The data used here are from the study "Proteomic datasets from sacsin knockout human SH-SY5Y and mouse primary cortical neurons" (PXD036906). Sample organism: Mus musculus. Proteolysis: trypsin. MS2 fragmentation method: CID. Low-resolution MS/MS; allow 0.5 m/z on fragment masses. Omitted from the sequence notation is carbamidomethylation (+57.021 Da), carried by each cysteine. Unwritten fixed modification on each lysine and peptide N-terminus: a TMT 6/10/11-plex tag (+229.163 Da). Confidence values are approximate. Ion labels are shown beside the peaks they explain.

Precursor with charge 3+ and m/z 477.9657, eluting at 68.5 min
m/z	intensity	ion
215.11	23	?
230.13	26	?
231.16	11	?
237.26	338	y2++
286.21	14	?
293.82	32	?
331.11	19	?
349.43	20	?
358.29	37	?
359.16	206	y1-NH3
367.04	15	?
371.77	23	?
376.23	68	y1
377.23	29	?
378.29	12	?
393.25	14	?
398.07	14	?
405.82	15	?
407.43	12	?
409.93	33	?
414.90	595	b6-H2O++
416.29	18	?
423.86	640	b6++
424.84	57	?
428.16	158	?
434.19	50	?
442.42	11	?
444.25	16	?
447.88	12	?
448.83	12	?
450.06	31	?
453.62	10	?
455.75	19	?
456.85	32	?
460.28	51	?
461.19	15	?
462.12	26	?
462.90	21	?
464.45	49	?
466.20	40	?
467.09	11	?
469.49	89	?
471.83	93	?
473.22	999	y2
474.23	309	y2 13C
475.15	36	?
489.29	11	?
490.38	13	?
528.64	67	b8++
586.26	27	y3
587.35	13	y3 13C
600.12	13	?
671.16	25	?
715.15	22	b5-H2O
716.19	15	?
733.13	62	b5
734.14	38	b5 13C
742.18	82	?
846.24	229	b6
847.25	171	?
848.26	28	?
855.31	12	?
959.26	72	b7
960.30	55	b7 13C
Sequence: DSLSTLIPK 0.25; alternatively M[+15.9949]ILLILLDSR 0.15; alternatively M[+15.9949]IILILLDSR 0.15
Neutral mass: 1430.875 Da